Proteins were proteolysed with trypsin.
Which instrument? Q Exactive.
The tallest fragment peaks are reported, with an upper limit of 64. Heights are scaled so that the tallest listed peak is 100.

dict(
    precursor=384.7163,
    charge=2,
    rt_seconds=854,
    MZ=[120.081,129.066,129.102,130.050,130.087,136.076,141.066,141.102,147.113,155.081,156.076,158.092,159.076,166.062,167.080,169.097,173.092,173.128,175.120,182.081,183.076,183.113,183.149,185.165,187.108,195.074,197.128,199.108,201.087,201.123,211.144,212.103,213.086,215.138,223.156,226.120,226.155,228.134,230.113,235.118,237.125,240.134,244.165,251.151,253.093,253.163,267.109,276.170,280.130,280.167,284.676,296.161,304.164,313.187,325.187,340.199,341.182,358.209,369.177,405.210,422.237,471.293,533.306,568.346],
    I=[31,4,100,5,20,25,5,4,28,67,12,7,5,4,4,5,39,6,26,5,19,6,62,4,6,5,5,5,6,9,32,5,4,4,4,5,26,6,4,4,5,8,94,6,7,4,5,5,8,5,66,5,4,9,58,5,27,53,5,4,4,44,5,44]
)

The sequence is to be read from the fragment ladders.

The 2+ precursor at m/z 384.7163 corresponds to a neutral mass of 767.418 Da.

y ladder from the C-terminus, baseline water + proton = 19.018:
y1 147.113: +128.095 = K
y2 244.165: +97.052 = P
y3 358.209: +114.044 = N
y4 471.293: +113.084 = L/I
y5 568.346: +97.053 = P
From the final y ion to the full peptide (MH+): 200.08 = a mass that would fit A + E, or C + P

What the steps support is (200.08 Da)PLNPK; they leave the rest open. Read L as L or I.

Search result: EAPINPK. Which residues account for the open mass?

200.08: EA, 200.080 by calculation
Its calculated mass is 767.418 Da, and the precursor gives 767.418.

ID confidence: high
Peak labels: 129.102 [y1-H2O+] | 130.087 [y1-NH3+] | 141.102 [int. AP-CO] | 147.113 [y1+] | 169.097 [int. AP] | 173.092 [a2+] | 183.076 [b2-H2O+] | 183.149 [int. PI-CO] | 201.087 [b2+] | 211.144 [int. PI] | 212.103 [int. NP] | 226.155 [y2-H2O+] | 228.134 [int. IN] | 244.165 [y2+] | 280.130 [b3-H2O+] | 284.676 [y5++] | 325.187 [int. PIN] | 340.199 [y3-H2O+] | 341.182 [y3-NH3+] | 358.209 [y3+] | 422.237 [int. PINP] | 471.293 [y4+] | 568.346 [y5+]